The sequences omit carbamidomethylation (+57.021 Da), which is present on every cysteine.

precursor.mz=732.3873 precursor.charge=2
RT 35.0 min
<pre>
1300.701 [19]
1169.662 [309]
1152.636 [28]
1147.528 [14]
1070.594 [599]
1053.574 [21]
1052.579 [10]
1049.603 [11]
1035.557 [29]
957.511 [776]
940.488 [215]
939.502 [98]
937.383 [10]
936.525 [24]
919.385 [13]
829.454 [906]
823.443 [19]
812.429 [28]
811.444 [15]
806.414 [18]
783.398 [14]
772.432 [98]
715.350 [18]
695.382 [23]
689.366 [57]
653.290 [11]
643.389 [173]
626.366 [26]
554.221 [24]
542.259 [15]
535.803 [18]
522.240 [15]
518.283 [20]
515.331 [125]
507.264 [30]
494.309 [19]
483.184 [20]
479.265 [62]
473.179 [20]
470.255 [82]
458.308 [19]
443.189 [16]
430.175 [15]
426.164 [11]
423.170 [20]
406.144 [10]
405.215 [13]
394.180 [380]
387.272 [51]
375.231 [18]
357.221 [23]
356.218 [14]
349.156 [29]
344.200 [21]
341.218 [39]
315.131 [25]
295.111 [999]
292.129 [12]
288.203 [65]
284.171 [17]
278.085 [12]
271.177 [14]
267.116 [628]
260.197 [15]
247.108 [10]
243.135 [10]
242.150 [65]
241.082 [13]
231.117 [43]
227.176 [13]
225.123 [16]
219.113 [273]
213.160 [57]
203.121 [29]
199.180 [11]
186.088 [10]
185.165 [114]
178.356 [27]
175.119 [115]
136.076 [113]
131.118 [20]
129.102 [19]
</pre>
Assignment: YMVIQGEQGAVIR (0.99)
Mods: none
Calculated monoisotopic mass: 1462.7602 Da
Error: -0.1 ppm
Cleavages seen: 12 of 12
Ion assignments:
y1	175.119
y2	288.203
y3	387.272
y4	458.308
y5	515.331
y6	643.389
y7	772.432
y8	829.454
y9	957.511
y9²⁺	479.265
y10	1070.594
y10²⁺	535.803
y11	1169.662
y12	1300.701
b2	295.111
b3	394.180
b4	507.264
y2-NH3	271.177
y6-NH3	626.366
y8-H2O	811.444
y8-NH3	812.429
y9-H2O	939.502
y9-NH3	940.488
y9-H2O²⁺	470.255
y10-H2O	1052.579
y10-NH3	1053.574
y11-NH3	1152.636
a2	267.116
int. VI-CO	185.165
int. QG	186.088
int. MV-CO	203.121
int. VI	213.160
int. MV	231.117
int. IQ	242.150
int. QGE	315.131
int. VIQ	341.218
int. MVI	344.200
int. QGEQ	443.189
imm. Y	136.076

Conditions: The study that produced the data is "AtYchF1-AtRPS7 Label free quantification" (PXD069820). The analysed material came from Arabidopsis thaliana. Sample details: material: whole seedlings; time: 11 days old. The enzyme used for digestion was trypsin. Instrument: Orbitrap Fusion Lumos; fragmentation: HCD.